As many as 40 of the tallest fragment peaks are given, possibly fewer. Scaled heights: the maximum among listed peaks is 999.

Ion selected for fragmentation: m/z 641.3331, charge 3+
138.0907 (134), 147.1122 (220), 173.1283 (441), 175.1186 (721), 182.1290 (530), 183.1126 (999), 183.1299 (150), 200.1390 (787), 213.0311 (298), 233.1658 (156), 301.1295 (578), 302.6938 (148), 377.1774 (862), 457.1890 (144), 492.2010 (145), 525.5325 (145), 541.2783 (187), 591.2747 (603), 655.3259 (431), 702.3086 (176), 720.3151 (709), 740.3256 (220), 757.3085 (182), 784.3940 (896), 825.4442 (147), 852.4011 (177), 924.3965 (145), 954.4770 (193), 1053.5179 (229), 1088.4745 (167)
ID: DALRADAALAEGLNTHAGR, highly likely
PTMs: none
Precursor mass error: +0.5 ppm
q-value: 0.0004
Observed mass: 1920.977 Da
Order not fixed by the main ion series: D1-A8, L9-A10, E11-L13, T15-G18
Peak assignments: 175.12: y1 | 541.28: y5 | 655.33: y6 | 784.39: b8 | 954.48: y9
Probably co-isolated: YHPTEEPSFIEVDSDR, 3+, precursor 640.96. Ions: 301.13: b2 | 377.18: y3 | 492.20: y4 | 591.27: y5 | 720.32: y6

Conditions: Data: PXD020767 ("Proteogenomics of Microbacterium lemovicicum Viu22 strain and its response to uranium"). Organism of origin: Microbacterium sp. LEw-1055. Conditions of this sample: strain: Viu22. The digesting enzyme was trypsin. Tandem mass spectra were obtained on Q Exactive HF.